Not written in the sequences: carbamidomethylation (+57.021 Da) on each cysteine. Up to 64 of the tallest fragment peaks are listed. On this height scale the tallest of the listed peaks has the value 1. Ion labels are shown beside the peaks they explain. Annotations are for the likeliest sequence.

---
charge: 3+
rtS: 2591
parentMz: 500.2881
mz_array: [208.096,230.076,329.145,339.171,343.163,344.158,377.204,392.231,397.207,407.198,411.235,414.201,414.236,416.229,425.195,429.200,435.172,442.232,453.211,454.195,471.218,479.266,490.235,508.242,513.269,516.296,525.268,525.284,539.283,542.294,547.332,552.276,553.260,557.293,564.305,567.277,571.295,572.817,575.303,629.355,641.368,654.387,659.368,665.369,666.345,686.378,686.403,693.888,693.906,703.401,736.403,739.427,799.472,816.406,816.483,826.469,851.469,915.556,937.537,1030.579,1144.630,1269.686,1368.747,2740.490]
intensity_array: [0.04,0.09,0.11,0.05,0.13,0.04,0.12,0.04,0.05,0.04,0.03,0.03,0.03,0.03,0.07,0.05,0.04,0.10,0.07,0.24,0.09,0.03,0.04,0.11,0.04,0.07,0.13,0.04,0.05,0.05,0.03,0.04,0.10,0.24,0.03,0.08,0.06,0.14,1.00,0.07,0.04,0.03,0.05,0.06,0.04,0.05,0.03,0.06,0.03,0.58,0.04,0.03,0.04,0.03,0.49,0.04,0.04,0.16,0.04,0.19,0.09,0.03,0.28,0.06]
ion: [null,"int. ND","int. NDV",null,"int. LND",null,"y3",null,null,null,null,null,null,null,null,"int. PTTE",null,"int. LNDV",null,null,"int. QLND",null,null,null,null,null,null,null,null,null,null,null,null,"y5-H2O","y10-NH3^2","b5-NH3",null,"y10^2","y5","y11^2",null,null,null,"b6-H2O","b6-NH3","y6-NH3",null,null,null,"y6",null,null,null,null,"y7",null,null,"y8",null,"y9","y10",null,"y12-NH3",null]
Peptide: LQLNDVIKPTTEK (prob. 0.99)
PTMs: none
Elemental formula: C66H115N17O22
Calculated mass: 1497.8403 Da
Precursor error: +1.5 ppm
Backbone bonds with an ion: 8 of 12
Order taken from the database: L1-Q2, P9-T10, T11-K13

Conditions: Source species: Adineta vaga. Sample details: material: whole animal soluble protein extract. The protease used was trypsin. The mass spectrometer used for acquisition was timsTOF Pro.